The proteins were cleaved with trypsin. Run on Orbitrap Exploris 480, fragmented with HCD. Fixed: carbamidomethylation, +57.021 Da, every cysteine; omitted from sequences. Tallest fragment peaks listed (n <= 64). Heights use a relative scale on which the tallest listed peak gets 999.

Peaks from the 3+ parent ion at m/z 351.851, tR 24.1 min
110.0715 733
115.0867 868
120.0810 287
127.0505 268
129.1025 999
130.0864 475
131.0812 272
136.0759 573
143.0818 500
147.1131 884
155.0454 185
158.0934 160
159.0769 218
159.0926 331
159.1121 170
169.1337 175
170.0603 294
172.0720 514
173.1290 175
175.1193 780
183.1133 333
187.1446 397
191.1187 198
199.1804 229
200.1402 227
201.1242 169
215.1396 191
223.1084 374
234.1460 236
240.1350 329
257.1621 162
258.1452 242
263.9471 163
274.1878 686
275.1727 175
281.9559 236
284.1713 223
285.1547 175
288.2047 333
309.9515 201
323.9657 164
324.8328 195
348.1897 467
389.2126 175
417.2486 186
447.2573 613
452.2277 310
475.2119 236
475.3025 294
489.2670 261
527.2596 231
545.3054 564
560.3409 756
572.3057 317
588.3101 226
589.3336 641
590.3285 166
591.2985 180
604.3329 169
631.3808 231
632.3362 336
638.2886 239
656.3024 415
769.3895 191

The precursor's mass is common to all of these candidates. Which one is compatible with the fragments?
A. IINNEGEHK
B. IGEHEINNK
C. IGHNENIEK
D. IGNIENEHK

Answer: D

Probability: 0.99
Interpreted peaks:
110.0715	imm(H)
129.1025	y1-H2O
130.0864	y1-NH3
147.1131	y1
257.1621	a3
284.1713	y2
285.1547	b3
527.2596	y4
638.2886	y5-H2O
656.3024	y5
769.3895	y6